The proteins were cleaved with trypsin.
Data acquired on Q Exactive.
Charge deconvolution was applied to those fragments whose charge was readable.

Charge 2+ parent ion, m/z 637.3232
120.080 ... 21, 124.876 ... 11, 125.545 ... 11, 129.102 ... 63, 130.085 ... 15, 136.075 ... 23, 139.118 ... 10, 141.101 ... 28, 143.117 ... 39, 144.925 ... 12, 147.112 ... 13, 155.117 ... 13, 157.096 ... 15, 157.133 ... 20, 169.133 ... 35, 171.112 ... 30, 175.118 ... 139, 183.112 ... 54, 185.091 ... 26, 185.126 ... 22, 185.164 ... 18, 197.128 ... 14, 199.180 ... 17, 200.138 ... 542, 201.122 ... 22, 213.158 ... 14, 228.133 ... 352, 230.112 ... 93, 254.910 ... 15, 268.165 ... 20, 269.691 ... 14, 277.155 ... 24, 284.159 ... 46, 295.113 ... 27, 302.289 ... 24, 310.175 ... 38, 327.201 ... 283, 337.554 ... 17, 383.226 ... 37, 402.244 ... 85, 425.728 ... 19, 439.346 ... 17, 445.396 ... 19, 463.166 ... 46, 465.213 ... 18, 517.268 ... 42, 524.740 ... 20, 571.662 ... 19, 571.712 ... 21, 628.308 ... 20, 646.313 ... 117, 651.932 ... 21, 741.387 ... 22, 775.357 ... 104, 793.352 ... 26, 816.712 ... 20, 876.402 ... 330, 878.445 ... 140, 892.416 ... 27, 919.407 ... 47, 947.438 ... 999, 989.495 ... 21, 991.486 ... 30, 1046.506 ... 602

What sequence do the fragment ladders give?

Precursor (2+) at m/z 637.3232: neutral mass 1272.632 Da.

Beginning at water plus a proton (19.018), read the y ions from the C-terminus:
y1 175.118: +156.100 = R
y3 402.244: +227.126 = maybe A + R, or L/I + N, or Q + V; order not shown
y4 517.268: +115.024 = D
y5 646.313: +129.045 = E
y6 775.357: +129.044 = E
y7 876.402: +101.045 = T
y8 947.438: +71.036 = A
y9 1046.506: +99.068 = V
From: last y ion; to: whole peptide (MH+); difference: 227.13 = maybe A + R, or L/I + N, or Q + V; order not shown

b series, reading in from the N-terminus, initial value a proton (1.007):
b2 228.133: +227.126 = maybe A + R, or L/I + N, or Q + V; order not shown
b3 327.201: +99.068 = V

Combined: <gap 227.126>VATEED<gap 227.126>R. These steps give only the mass of each gap.

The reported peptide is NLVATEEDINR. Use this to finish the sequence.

227.126 = NL (calculated 227.127)
227.126 = IN (calculated 227.127)
The peptide's calculated mass is 1272.631 Da.

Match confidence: almost certain, 99%
Peak labels: {"947.438": "y8", "1046.506": "y9", "200.138": "a2", "228.133": "b2", "876.402": "y7", "327.201": "b3", "175.118": "y1", "646.313": "y5", "775.357": "y6", "402.244": "y3", "517.268": "y4", "143.117": "internal VA-CO", "310.175": "b3-NH3", "171.112": "internal VA", "185.164": "internal LV-CO", "465.213": "y8-H2O++", "213.158": "internal LV"}